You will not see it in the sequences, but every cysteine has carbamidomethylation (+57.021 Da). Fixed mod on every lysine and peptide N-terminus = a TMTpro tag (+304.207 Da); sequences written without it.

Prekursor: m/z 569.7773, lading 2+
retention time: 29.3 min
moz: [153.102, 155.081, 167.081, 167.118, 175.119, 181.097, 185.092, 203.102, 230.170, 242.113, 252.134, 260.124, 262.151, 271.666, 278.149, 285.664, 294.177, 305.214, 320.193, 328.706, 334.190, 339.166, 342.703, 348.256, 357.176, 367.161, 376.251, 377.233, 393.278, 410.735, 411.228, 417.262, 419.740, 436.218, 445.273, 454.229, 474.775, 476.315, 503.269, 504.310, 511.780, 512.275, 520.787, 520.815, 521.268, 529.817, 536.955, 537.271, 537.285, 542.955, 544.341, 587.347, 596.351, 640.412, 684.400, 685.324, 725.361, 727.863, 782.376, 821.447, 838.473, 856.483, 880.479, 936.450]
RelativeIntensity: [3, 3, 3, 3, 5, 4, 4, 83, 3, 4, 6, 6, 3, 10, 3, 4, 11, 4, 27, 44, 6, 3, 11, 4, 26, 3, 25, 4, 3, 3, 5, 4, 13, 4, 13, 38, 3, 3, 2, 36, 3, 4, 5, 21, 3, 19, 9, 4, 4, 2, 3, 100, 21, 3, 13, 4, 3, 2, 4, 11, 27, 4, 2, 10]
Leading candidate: AQT(+79.97)PPGPS (0.99)
Modified residues: phosphorylation on T3 | Precursor mass error: +0.7 ppm | Bond coverage: 6 of 7 | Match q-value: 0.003 | Measured neutral mass: 1137.540 Da | Cleavage: one end was not made by the enzyme | Order not fixed by the main ion series: P7-S8
Fragment assignments:
* 587.347 = b3-98
* 203.102 = y2
* 454.229 = y5
* 504.310 = b2
* 838.473 = b6-98
* 357.176 = y4
* 376.251 = b1
* 684.400 = b4-98
* 936.450 = b6
* 260.124 = y3
* 252.134 = int(PPG)
* 520.787 = precursor-98^2+
* 185.092 = y2-18
* 436.218 = y5-18
* 305.214 = whole tag
* 348.256 = a1
* 537.271 = y6-98
* 685.324 = b3
* 782.376 = b4
* 242.113 = y3-18
* 155.081 = int(PG)
* 339.166 = y4-18
* 476.315 = a2

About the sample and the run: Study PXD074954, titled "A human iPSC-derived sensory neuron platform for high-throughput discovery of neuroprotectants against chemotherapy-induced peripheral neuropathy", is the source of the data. Sample from Homo sapiens. Conditions of this sample: run type: fraction series; extract: Fe-NTA phosphopeptide enrichment; fraction: 19. Digestion was done with trypsin. For these measurements the instrument was Orbitrap Ascend and fragmentation was done by HCD.